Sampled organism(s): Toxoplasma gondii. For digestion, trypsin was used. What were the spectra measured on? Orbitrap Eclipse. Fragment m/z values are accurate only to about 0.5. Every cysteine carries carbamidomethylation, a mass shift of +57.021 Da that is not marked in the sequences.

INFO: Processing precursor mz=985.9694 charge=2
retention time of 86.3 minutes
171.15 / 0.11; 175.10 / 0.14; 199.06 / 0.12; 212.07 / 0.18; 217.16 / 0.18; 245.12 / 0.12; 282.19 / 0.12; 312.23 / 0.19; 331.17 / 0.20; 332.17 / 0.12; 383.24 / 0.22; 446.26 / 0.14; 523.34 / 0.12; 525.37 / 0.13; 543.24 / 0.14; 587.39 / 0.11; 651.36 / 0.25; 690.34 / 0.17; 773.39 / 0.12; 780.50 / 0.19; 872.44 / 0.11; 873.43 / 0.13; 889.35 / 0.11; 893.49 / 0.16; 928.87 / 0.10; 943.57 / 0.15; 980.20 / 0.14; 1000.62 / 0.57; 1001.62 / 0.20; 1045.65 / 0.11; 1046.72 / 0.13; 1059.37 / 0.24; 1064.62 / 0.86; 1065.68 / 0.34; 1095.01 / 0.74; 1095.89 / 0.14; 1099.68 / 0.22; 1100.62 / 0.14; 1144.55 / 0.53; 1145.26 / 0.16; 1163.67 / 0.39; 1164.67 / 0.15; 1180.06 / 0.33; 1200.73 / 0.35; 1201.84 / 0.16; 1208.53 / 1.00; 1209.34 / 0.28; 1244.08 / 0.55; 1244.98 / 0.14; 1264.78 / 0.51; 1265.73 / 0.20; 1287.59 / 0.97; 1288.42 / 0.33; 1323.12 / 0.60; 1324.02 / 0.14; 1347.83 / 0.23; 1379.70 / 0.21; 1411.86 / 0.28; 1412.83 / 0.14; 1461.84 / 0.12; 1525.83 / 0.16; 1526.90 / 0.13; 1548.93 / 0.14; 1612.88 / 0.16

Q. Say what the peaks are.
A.
175.10 y1
651.36 y5
780.50 y6
893.49 y7
1064.62 y9
1163.67 y10
1264.78 y11
1411.86 y12
1525.83 y13
1612.88 y14
212.07 b3
446.26 b5
543.24 b6-NH3
690.34 b7-NH3
331.17 a4
1065.68 y9 isotope
1164.67 y10 isotope
1265.73 y11 isotope
1412.83 y12 isotope
1526.90 y13 isotope

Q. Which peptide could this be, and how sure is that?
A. GGPFSNFTVGNLESLM(+15.99)ER (near certain, 99%)

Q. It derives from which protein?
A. Rhoptry metalloprotease toxolysin TLN1 (TLN1, S8G9G0), residues 229 to 246.